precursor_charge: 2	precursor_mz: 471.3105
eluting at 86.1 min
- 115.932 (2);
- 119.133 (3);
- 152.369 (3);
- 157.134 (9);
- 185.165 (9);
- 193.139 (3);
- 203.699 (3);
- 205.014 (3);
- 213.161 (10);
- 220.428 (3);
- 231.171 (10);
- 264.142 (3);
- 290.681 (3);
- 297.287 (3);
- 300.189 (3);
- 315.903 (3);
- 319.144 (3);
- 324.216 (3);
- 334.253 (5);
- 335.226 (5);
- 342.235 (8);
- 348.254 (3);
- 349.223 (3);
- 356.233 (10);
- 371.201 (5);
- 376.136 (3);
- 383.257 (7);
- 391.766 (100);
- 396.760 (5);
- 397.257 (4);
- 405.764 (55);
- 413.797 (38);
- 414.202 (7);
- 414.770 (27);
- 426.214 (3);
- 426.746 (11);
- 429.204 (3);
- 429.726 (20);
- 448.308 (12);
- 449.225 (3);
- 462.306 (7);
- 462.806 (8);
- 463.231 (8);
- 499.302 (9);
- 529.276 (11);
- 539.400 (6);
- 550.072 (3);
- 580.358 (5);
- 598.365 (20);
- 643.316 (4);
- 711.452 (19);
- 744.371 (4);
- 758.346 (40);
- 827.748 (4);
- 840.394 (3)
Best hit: DRVKVLVL [98%]
Molecular formula: C43H80N12O11 | Error: -0.5 ppm | Protein match: Rab-like protein 3 (RABL3, Q5HYI8) | Position in protein: 5-12 | Order not shown by the fragments: R2-V3
Annotated peaks:
| m/z | ion |
|---|---|
| 213.161 | y2-H2O |
| 231.171 | y2 |
| 290.681 | b5-H2O(2+) |
| 356.233 | b6(2+) |
| 371.201 | b3 |
| 396.760 | b7-H2O(2+) |
| 397.257 | b7-NH3(2+) |
| 405.764 | b7(2+) |
| 413.797 | y7(2+) |
| 462.306 | precursor-H2O(2+) |
| 462.806 | precursor-NH3(2+) |
| 499.302 | b4 |
| 580.358 | b5-H2O |
| 598.365 | b5 |
| 711.452 | b6 |
Looks chimeric with: AIDNPLHY (2+), giving b4 414.202, y4 529.276, y5 643.316, y6 758.346

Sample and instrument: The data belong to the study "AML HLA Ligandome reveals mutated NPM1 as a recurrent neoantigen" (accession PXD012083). Origin (species): Homo sapiens. Sample details: material: peripheral blood mononuclear cells; clinical group: acute myeloid leukemia; extract: HLA-bound peptides (immunoprecipitation). No protease was added before measurement. The peptide ions were fragmented by CID.